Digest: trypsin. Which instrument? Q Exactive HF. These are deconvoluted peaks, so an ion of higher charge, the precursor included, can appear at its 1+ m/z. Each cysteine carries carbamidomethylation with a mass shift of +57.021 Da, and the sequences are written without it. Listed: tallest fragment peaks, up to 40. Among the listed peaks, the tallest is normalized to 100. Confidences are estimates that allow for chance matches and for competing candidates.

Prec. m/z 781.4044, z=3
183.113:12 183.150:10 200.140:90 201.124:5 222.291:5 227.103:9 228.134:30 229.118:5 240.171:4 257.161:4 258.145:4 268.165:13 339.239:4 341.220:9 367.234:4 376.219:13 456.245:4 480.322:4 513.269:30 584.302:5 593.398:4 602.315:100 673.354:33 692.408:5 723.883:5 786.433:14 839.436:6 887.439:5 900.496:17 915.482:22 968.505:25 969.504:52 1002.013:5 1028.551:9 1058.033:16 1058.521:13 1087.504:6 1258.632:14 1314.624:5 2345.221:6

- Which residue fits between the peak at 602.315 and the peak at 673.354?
  Subtraction gives 71.039, which matches the residue mass of alanine (A) (71.037).

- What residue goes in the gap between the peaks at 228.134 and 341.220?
  Taking the difference yields 113.086, in agreement with leucine or isoleucine (L/I), residue mass 113.084.

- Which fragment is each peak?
  376.219 -> y3; 602.315 -> y5; 673.354 -> y6; 786.433 -> y7; 915.482 -> y8; 1028.551 -> y9; 1258.632 -> y11; 887.439 -> y15(2+); 1058.033 -> y18(2+); 228.134 -> b2; 341.220 -> b3; 456.245 -> b4; 1314.624 -> b11; 257.161 -> y2-18; 258.145 -> y2-17; 584.302 -> y5-18; 200.140 -> a2; 201.124 -> int. LD-28; 227.103 -> int. PE; 229.118 -> int. LD

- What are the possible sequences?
  NILDLEEEKTEIELAPETQK
Confidence: 99%